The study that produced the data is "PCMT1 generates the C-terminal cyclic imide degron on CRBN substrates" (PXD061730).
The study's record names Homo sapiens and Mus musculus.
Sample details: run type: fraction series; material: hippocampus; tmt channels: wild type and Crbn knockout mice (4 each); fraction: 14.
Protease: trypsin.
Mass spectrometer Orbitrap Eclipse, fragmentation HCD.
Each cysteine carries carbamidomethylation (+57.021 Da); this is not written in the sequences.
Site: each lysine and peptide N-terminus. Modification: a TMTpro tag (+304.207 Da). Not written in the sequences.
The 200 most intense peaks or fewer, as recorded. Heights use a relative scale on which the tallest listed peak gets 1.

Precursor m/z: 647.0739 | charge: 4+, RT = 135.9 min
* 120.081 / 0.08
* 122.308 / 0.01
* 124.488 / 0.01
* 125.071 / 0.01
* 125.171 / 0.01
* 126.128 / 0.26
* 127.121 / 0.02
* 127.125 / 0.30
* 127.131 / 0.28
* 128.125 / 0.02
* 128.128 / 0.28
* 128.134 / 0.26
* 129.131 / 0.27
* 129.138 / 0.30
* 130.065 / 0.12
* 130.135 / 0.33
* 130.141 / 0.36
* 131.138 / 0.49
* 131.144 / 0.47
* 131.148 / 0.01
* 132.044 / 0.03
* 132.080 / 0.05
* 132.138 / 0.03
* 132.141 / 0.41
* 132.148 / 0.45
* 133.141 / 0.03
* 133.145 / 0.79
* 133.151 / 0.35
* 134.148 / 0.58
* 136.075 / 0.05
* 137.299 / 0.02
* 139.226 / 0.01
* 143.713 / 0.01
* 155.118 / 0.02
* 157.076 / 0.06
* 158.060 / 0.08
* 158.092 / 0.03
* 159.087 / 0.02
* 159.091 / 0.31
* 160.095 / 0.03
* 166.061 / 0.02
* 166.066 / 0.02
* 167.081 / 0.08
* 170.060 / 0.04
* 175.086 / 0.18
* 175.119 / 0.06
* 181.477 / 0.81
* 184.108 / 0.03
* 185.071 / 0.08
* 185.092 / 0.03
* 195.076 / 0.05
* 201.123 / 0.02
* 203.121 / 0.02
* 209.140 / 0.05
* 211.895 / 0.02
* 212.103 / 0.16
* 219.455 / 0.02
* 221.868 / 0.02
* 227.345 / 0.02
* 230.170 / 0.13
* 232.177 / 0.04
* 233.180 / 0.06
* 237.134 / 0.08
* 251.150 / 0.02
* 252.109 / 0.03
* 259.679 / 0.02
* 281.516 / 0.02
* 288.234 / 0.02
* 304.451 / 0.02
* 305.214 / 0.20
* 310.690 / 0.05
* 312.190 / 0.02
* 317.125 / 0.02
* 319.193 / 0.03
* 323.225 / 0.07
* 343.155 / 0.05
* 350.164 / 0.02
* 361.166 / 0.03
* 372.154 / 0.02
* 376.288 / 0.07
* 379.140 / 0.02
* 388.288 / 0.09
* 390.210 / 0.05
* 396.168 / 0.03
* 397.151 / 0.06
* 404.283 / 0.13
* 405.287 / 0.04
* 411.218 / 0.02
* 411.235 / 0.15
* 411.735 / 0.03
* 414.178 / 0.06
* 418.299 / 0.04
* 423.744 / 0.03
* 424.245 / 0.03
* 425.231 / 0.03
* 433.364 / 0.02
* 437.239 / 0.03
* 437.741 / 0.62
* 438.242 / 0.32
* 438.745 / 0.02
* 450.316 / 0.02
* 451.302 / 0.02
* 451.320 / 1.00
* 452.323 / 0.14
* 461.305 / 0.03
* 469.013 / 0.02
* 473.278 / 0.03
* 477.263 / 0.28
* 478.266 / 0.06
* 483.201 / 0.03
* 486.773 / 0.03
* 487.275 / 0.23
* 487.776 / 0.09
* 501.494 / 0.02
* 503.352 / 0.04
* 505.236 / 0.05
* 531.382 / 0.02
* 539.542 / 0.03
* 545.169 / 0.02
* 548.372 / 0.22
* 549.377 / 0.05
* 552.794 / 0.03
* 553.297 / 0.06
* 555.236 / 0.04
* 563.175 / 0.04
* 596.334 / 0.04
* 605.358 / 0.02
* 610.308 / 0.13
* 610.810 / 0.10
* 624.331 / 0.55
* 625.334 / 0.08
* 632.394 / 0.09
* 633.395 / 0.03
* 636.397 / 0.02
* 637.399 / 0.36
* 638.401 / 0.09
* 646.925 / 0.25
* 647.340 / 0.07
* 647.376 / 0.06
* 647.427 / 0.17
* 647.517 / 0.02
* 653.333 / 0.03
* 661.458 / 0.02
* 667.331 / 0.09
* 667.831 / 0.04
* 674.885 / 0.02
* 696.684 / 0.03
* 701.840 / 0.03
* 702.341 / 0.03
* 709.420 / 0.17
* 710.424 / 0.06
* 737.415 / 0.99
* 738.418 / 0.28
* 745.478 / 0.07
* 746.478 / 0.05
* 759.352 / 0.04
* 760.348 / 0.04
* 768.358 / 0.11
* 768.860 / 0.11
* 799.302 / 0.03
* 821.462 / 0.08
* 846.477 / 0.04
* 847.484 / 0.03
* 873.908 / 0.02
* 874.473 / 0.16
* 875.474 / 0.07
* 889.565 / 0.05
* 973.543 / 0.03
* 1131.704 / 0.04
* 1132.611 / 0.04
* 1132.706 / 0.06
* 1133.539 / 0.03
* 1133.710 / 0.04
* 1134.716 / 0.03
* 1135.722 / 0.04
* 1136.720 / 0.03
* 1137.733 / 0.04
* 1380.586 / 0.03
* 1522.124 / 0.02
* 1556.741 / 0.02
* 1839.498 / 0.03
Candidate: GDFIHVMDNSDPNW[Oxidation]WK - near certain, 98%
Mods: oxidation on W14; Molecular formula: C105[13C]14H171N25[15N]4O33S; Mass error: -0.0 ppm; Share of listed intensity explained: 71%; Bond coverage: 12 of 15; Precursor neutral mass: 2584.266 Da
Fragment ions: 451.32 y1 | 737.42 b4 | 133.15 reporter | 437.74 b5^2+ | 134.15 reporter | 624.33 b3 | 131.14 reporter | 131.14 reporter | 132.15 reporter | 132.14 reporter | 637.40 y2 | 130.14 reporter | 133.15 reporter | 130.14 reporter | 438.24 b5^2+ isotope | 159.09 immonium W | 129.14 reporter | 127.13 reporter | 128.13 reporter | 477.26 b2 | 738.42 b4 isotope | 127.13 reporter | 129.13 reporter | 126.13 reporter | 128.13 reporter | 487.28 b6^2+ | 305.21 cleaved tag | 709.42 a4 | 212.10 int PN | 874.47 b5 | 452.32 y1 isotope | 610.31 b8^2+ | 768.36 b11^2+ | 768.86 b11^2+ isotope | 610.81 b8^2+ isotope | 667.33 b9^2+ | 638.40 y2 isotope | 487.78 b6^2+ isotope | 120.08 immonium F | 625.33 b3 isotope | 821.46 y3-H2O | 237.13 int HV | 875.47 b5 isotope | 478.27 b2 isotope | 710.42 a4 isotope | 414.18 int PNW[Oxidation] | 310.69 y2-NH3^2+ | 209.14 int HV-CO | 759.35 b11-H2O^2+ | 667.83 b9^2+ isotope | 846.48 a5 | 596.33 a3 | 847.48 a5 isotope | 973.54 b6 | 483.20 int HVMD | 160.10 immonium W isotope | 702.34 b10-H2O^2+ isotope | 132.14 reporter | 552.79 b7^2+ | 701.84 b10-H2O^2+ | 184.11 int PN-CO | 133.14 reporter | 873.91 b13^2+ | 128.13 reporter | 317.13 int NW[Oxidation] | 438.75 b5^2+ 2nd isotope | 251.15 int IH | 127.12 reporter | 131.15 reporter